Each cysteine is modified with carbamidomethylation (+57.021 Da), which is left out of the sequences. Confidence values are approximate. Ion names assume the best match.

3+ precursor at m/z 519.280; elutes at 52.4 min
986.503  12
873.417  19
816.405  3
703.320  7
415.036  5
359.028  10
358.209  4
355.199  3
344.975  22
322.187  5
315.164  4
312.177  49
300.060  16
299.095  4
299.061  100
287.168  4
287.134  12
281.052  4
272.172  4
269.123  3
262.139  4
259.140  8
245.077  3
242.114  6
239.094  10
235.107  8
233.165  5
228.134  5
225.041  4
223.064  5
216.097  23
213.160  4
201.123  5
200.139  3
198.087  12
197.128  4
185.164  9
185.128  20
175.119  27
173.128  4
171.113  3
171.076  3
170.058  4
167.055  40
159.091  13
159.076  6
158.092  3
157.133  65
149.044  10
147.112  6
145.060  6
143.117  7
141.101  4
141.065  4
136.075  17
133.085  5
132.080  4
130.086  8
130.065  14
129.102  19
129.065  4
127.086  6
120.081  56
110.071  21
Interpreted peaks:
a2: 157.133
imm. F: 120.081
y2: 312.177
y1: 175.119
internal-ASG: 216.097
imm. H: 110.071
b2: 185.128
y7: 873.417
internal-ASG-H2O: 198.087
internal-ASGA: 287.134
y8: 986.503
y5: 703.320
internal-GAV: 228.134
internal-SGAV: 315.164
y1-NH3: 158.092
y6: 816.405
Top candidate: AIASGAVLGLFEDHR, 99%
Mods: none; Elemental formula: C69H110N20O21; Matched intensity: 43%; Bonds covered: 7 of 14; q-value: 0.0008

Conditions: The digesting enzyme was trypsin. Note that fragmentation was by HCD.